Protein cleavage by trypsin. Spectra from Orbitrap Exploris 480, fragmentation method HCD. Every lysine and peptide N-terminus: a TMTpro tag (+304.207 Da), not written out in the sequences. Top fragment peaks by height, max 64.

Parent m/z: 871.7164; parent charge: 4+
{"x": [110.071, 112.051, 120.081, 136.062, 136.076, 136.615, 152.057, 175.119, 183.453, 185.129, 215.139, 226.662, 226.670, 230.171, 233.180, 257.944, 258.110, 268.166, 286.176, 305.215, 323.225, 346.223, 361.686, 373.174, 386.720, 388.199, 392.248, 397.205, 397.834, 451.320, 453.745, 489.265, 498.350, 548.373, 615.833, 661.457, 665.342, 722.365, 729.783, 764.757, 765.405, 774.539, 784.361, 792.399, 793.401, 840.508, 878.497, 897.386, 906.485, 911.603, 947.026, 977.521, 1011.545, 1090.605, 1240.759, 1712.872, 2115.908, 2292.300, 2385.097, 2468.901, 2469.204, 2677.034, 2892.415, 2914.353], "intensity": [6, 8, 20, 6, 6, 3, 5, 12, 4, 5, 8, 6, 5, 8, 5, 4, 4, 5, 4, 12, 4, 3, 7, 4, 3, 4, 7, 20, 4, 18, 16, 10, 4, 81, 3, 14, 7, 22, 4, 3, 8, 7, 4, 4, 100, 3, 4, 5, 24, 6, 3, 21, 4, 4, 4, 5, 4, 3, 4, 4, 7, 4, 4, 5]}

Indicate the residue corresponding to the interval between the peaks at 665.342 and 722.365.
The distance between the peaks is 57.023, which fits the residue mass of glycine (G), 57.021.

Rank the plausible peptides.
SGTDGAIALTGVDEAYTLEEFQHLLPK
Probability correct: 0.99

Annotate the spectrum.
110.071 = Imm-H | 120.081 = Imm-F | 136.076 = Imm-Y | 185.129 = int(AI) | 215.139 = int(LT) | 268.166 = int(ALT-H2O) | 286.176 = int(ALT) | 305.215 = whole tag | 373.174 = int(TGVD) | 392.248 = b1+ | 451.320 = y1+ | 548.373 = y2+ | 661.457 = y3+ | 665.342 = b4+ | 722.365 = b5+ | 765.405 = a6+ | 774.539 = y4+ | 793.401 = b6+ | 906.485 = b7+ | 911.603 = y5+ | 947.026 = y13++ | 977.521 = b8+ | 1011.545 = y14++ | 1090.605 = b9+

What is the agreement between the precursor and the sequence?
Error -1.9 ppm vs. calculated m/z 871.7180.

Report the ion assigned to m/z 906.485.
The peak at m/z 906.485 is b7+: the first 7 residues (SGTDGAI), charge 1+.

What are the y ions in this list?
y1, y2, y3, y4, y5, y13 and y14.